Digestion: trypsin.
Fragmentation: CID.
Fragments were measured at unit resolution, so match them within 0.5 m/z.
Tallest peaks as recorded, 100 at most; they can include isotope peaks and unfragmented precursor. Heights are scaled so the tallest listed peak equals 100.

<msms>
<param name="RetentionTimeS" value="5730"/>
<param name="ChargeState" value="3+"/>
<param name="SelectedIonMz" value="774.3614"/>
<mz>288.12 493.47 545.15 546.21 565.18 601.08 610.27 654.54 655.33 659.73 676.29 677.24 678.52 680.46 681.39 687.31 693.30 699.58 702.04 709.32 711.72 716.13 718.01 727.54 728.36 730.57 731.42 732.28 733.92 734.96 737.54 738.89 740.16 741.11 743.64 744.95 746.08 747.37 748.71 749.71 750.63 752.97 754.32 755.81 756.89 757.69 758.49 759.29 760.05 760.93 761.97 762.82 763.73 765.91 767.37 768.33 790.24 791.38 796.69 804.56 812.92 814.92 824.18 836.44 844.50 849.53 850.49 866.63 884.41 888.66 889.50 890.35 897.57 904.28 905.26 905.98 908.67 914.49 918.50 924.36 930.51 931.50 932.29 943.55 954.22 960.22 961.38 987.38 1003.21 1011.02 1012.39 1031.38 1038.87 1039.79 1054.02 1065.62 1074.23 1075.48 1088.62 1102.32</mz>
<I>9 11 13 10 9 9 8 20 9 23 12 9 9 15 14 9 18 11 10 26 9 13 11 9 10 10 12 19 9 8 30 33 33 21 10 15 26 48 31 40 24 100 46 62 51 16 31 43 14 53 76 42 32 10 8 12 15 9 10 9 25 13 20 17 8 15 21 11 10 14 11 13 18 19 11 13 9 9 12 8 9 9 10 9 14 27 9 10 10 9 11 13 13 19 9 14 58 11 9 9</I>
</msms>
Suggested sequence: DQSQAADMLC(+57.02)VVVNNMEQLR, 90%
Modifications: carbamidomethylation on C10 | Formula: C93H157N29O34S3 | Calculated monoisotopic mass: 2320.0610 Da | Mass error: +0.6 ppm | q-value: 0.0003
Annotation: 288.12 (y2), 545.15 (y4), 676.29 (y5), 790.24 (y6), 904.28 (y7), 1039.79 (y18^2), 610.27 (b11^2), 709.32 (b13^2), 1074.23 (b19^2), 791.38 (y6 13C), 905.26 (y7 13C)